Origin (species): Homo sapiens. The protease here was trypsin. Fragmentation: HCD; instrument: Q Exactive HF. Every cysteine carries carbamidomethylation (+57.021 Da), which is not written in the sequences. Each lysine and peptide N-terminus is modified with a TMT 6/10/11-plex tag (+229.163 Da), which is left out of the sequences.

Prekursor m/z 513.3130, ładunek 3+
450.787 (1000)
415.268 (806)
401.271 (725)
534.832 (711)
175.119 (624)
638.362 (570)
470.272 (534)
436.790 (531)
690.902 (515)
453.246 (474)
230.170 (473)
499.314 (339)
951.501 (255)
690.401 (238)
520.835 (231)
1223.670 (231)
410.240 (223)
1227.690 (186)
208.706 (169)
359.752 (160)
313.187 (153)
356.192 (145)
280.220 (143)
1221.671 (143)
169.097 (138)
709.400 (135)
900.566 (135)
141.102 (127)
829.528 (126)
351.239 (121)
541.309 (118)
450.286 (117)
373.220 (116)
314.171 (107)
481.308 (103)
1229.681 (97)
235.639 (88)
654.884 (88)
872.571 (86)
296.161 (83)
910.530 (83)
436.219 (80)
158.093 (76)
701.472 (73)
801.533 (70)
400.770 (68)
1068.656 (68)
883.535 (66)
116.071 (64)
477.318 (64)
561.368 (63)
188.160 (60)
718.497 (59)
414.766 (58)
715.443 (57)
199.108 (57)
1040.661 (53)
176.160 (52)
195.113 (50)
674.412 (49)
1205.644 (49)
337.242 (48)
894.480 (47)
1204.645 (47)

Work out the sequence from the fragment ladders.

A precursor at m/z 513.3130 with charge 3+ means a neutral mass of 1536.917 Da.

Here is the y series, read from the C-terminus and starting from water plus a proton (19.018):
y1 175.119: +156.101 = R
y3 373.220: +198.101 = a gap consistent with P + T
y4 470.272: +97.052 = P
y5 541.309: +71.037 = A
y6 638.362: +97.053 = P
y7 709.400: +71.038 = A
y9 894.480: +185.080 = a gap consistent with A + N, or G + Q
y10 951.501: +57.021 = G
From the final y ion to the whole peptide (MH+): 586.42 = K(+229.16) with the terminal +229.16

b series, read from the N-terminus, starting from a proton (1.007):
b(n) 701.472: +700.465 = a gap consistent with K(+229.16) + N, after taking off the terminal +229.16
b(n) 829.528: +128.056 = Q
b(n) 900.566: +71.038 = A
b(n) 1068.656: +168.090 = a gap consistent with A + P

Between the cleavages of b 701.472 and y 894.480, by the precursor mass: 57.02 = G

Reading, N- to C-terminus: KGGQAPAP(198.101 Da)R (unresolved stretches are given as masses).

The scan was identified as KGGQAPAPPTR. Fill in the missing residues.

Gap 198.101 -> PT (198.100)
Calculated mass 1536.914 Da; observed 1536.917 Da.

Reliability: 0.99
Peak annotations: {"175.12": "y1", "373.22": "y3", "470.27": "y4", "235.64": "y4++", "541.31": "y5", "638.36": "y6", "709.40": "y7", "894.48": "y9", "951.50": "y10", "701.47": "b3", "351.24": "b3++", "829.53": "b4", "415.27": "b4++", "900.57": "b5", "450.79": "b5++", "499.31": "b6++", "1068.66": "b7", "534.83": "b7++", "158.09": "y1-NH3", "356.19": "y3-NH3", "453.25": "y4-NH3", "883.54": "b5-NH3", "801.53": "a4", "872.57": "a5", "1040.66": "a7", "141.10": "internal AP-CO", "169.10": "internal AP", "195.11": "internal PP", "199.11": "internal PT", "296.16": "internal PPT", "230.17": "cleaved tag"}